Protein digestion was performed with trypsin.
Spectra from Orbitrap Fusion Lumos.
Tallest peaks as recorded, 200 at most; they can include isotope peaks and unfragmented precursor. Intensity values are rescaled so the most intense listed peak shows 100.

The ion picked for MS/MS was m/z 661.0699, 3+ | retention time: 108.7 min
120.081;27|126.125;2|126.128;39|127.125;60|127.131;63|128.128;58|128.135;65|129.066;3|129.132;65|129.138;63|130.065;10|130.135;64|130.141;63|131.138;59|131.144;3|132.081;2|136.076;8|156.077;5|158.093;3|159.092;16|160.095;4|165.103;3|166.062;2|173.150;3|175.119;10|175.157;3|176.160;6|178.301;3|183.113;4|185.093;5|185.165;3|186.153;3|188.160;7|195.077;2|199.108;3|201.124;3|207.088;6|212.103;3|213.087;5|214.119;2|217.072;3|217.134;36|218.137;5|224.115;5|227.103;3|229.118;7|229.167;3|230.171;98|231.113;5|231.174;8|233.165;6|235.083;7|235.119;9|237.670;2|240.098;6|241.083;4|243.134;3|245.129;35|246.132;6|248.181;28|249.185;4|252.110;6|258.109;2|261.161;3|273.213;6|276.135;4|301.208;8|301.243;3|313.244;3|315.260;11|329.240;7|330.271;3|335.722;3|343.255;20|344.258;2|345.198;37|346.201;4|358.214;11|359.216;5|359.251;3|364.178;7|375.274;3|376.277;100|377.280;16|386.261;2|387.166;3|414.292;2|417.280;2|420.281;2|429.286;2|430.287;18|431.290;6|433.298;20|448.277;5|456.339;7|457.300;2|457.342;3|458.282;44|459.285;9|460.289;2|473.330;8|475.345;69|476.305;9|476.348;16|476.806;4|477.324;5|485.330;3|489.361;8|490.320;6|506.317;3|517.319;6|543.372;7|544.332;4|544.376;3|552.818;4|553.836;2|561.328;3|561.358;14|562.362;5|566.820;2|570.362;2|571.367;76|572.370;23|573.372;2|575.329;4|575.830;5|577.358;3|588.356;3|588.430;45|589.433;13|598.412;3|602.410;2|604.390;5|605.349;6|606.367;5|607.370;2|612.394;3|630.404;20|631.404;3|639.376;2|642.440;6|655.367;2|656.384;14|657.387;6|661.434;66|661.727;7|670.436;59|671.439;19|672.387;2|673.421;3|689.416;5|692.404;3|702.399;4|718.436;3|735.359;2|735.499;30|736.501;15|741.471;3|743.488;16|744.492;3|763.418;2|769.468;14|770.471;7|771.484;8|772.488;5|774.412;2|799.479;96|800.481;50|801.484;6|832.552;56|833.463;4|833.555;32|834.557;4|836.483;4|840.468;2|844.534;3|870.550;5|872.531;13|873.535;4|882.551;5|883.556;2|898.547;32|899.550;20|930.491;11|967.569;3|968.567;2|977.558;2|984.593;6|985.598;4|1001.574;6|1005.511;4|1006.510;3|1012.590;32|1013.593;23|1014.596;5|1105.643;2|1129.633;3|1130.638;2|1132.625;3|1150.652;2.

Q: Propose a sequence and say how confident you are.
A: (tmt)-DILVEVNHPFIVK(tmt)
Match probability: 0.99
Competing matches: none in contention

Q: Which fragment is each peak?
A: 376.277 = y1 | 230.171 = tag ion | 799.479 = b5 | 571.367 = b3 | 475.345 = y2 | 128.135 = reporter ion | 129.132 = reporter ion | 130.135 = reporter ion | 130.141 = reporter ion | 129.138 = reporter ion | 127.131 = reporter ion | 127.125 = reporter ion | 670.436 = b4 | 131.138 = reporter ion | 128.128 = reporter ion | 832.552 = y5 | 800.481 = b5 M+1 | 588.430 = y3 | 458.282 = b2 | 126.128 = reporter ion | 345.198 = b1 | 217.134 = PF-CO internal | 245.129 = PF internal | 1012.590 = b7 | 833.555 = y5 M+1 | 898.547 = b6 | 735.499 = y4 | 120.081 = immonium F | 572.370 = b3 M+1 | 1013.593 = b7 M+1 | 899.550 = b6 M+1 | 671.439 = b4 M+1 | 430.287 = a2 | 377.280 = y1 M+1 | 476.348 = y2 M+1 | 736.501 = y4 M+1 | 656.384 = y9^2+ | 589.433 = y3 M+1 | 358.214 = PFI internal | 235.119 = HP internal | 459.285 = b2 M+1 | 231.174 = tag ion M+1 | 771.484 = a5 | 543.372 = a3 | 229.118 = VE internal | 642.440 = a4 | 233.165 = FI-CO internal | 246.132 = PF internal M+1 | 252.110 = NH internal | 984.593 = a7 | 431.290 = a2 M+1 | 801.484 = b5 M+2 | 1014.596 = b7 M+2 | 772.488 = a5 M+1 | 218.137 = PF-CO internal M+1 | 224.115 = NH-CO internal | 870.550 = a6 | 359.216 = PFI internal M+1 | 575.830 = b8^2+ M+1 | 834.557 = y5 M+2 | 575.329 = b8^2+ | 346.201 = b1 M+1 | 985.598 = a7 M+1 | 359.251 = y1-NH3 | 131.144 = reporter ion | 201.124 = VE-CO internal | 261.161 = FI internal | 1132.625 = b8-NH3 | 544.376 = a3 M+1 | 573.372 = b3 M+2 | 214.119 = VN internal | 126.125 = reporter ion | 460.289 = b2 M+2 | 566.820 = b8-NH3^2+